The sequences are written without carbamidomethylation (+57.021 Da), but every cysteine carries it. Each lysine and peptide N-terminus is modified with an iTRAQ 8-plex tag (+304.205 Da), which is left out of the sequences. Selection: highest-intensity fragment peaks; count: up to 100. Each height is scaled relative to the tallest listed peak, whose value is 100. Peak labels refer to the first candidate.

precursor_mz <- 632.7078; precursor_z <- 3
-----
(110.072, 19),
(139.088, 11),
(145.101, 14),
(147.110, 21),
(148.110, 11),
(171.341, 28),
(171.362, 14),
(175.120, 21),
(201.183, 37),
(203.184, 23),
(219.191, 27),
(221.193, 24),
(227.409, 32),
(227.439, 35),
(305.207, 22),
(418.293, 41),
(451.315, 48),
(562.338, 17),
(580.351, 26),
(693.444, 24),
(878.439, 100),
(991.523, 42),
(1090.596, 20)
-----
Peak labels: {"b1": 418.293, "y1": 451.315, "y2": 580.351, "y3": 693.444, "b5": 878.439, "b6": 991.523, "b7": 1090.596}
Proposed peptide: LTEDDLVLLEK [almost certain]
Modifications: only the fixed ones
Chemical formula: C71[13C]14H146N18[15N]2O27
Monoisotopic mass: 1895.1077 Da
Matched intensity: 46%
Bond coverage: 7 of 10
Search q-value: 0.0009
Precursor neutral mass: 1895.102 Da
Stretches of unproven order: T2-D5

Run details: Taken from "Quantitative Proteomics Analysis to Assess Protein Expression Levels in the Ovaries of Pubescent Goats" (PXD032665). Derived from Capra hircus. Conditions of this sample: strain: Anhui white goat; material: ovary; itraq mix: prepubertal and pubertal ovaries. Enzyme used for proteolysis: trypsin. Instrument | Q Exactive HF.